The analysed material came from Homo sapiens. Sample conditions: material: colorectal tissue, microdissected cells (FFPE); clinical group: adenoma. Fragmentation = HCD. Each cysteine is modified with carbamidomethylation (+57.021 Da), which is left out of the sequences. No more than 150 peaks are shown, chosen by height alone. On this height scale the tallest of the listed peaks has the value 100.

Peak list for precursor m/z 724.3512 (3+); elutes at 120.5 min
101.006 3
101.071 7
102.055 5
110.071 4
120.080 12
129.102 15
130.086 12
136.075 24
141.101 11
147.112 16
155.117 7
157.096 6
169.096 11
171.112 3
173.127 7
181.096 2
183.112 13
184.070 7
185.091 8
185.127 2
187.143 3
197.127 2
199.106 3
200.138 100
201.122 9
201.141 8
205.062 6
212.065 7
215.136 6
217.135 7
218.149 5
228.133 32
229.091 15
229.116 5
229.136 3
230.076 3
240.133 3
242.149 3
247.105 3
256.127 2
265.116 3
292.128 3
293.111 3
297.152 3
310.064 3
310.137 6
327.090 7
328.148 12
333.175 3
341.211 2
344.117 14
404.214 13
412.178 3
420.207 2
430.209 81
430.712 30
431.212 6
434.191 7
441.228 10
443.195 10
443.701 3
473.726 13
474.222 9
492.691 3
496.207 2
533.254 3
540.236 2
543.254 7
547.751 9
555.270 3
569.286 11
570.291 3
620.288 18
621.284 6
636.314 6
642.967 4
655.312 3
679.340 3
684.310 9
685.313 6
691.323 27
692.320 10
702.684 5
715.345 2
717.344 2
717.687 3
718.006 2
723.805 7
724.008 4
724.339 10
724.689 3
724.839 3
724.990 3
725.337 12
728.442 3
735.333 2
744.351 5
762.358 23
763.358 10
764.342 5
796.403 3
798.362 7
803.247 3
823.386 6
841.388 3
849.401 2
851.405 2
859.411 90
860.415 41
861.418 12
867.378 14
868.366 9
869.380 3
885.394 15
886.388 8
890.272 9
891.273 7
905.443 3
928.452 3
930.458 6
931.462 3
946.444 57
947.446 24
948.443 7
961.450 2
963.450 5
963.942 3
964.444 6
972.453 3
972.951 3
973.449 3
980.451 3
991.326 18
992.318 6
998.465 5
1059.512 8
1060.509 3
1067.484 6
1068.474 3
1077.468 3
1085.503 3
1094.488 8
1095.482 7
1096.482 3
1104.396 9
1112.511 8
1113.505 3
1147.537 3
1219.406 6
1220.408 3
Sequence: NLPTELQDNSLSPAASEAGEK
Conf.: 99%
Modifications: none
Chemical formula: C90H147N25O37
Intensity explained: 59%
Backbone bonds with an ion: 12 of 20
Protein's organism: Homo sapiens
Observed mass: 2170.032 Da
Order not fixed by the main ion series: N1-L2, P3-E5, L6-S10, G19-E20
Peak assignments: a2 (200.138), y9 (859.411), y9(2+) (430.209), y10 (946.444), y9 isotope (860.415), b2 (228.133), y9(2+) isotope (430.712), y7 (691.323), y10 isotope (947.446), y8 (762.358), y6 (620.288), y1 (147.112), y1-H2O (129.102), internal-SL-H2O (183.112), y4 (404.214), y10(2+) (473.726), y1-NH3 (130.086), internal-PTE (328.148), y9 2nd isotope (861.418), internal-PTELQ (569.286), internal-PA (169.096), internal-PA-CO (141.101), y8 isotope (763.358), internal-SL (201.122), b10 (1112.511), a2 isotope (201.141), internal-SP (185.091), y10 2nd isotope (948.443), immonium Q (101.071), internal-SL-CO (173.127), internal-PTE-H2O (310.137), y9(2+) 2nd isotope (431.212), internal-SP-CO (157.096), y8-H2O (744.351), y19-H2O(2+) (963.450), immonium E (102.055), y19(2+) isotope (972.951), internal-PAA (240.133), y19(2+) 2nd isotope (973.449), y19(2+) (972.453), internal-LQ (242.149), y3 (333.175), internal-PT (199.106), b10 isotope (1113.505), b2 isotope (229.136), internal-DN (230.076), y5 (533.254), internal-PTELQ isotope (570.291), internal-PT-CO (171.112), b5 (555.270), internal-SPA (256.127), internal-PT-H2O (181.096)